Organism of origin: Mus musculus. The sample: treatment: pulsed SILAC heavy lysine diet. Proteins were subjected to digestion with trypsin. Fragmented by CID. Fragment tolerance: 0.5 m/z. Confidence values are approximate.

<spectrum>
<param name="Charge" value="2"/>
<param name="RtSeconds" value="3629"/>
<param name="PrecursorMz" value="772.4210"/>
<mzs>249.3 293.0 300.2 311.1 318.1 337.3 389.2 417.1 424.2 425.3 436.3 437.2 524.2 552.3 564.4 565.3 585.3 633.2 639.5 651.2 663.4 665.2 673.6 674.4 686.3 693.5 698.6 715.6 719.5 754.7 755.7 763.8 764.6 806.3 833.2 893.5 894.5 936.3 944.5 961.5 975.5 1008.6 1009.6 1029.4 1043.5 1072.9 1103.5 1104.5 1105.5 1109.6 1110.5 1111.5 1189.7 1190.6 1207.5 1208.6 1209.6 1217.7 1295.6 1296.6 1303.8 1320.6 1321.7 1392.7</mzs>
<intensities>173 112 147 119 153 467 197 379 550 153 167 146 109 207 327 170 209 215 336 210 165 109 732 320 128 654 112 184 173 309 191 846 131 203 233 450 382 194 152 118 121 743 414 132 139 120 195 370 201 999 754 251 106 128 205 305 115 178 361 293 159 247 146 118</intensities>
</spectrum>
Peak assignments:
| m/z | ion |
|---|---|
| 337.3 | y3 |
| 436.3 | y4 |
| 564.4 | y5 |
| 693.5 | y6 |
| 893.5 | y8 |
| 1008.6 | y9 |
| 1109.6 | y10 |
| 1208.6 | y11 |
| 1295.6 | y12 |
| 651.2 | b6 |
| 1207.5 | b11 |
| 1320.6 | b12 |
| 318.1 | b3-H2O |
| 417.1 | b4-H2O |
| 633.2 | b6-H2O |
| 1190.6 | b11-NH3 |
| 763.8 | precursor-H2O++ |
| 1009.6 | y9 isotope |
| 1110.5 | y10 isotope |
| 1209.6 | y11 isotope |
| 1296.6 | y12 isotope |
| 1321.7 | b12 isotope |
Interpretation: FTSVTDSLEQVLAK[Label:13C(6)], probability 99%
Calculated mass: 1542.8237 Da; Precursor error: +2.4 ppm; Backbone bonds with an ion: 10 of 13; Protein: Nebulin (Neb, A0A571BF58); Species: Mus musculus; Neutral mass: 1542.827 Da; Order taken from the database: F1-T2, S7-L8, A13-K14